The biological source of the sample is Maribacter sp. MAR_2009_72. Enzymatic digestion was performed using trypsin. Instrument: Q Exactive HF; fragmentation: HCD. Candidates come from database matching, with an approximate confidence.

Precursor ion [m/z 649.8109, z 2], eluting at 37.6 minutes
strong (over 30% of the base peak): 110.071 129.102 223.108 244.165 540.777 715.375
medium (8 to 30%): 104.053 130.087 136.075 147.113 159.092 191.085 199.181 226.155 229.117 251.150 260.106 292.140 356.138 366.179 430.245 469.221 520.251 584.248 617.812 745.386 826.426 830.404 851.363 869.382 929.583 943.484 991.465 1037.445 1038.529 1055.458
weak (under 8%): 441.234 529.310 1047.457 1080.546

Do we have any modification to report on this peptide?
Yes; oxidation on M1.

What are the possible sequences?
M[+15.9949]AHLDPTSWPK (99%)

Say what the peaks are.
104.05,M immonium
110.07,H immonium
129.10,y1-H2O
130.09,y1-NH3
147.11,y1
159.09,W immonium
191.09,a2
226.16,y2-H2O
229.12,internal LD
244.17,y2
251.15,internal HL
292.14,b3-CH4SO
356.14,b3
366.18,internal HLD
430.25,y3
469.22,b4
520.25,b5-CH4SO
540.78,y9++
584.25,b5
617.81,parent-CH4SO++
715.38,y6
830.40,y7
851.36,b8-H2O
869.38,b8
943.48,y8
991.47,b9-CH4SO
1037.45,b9-H2O
1055.46,b9
1080.55,y9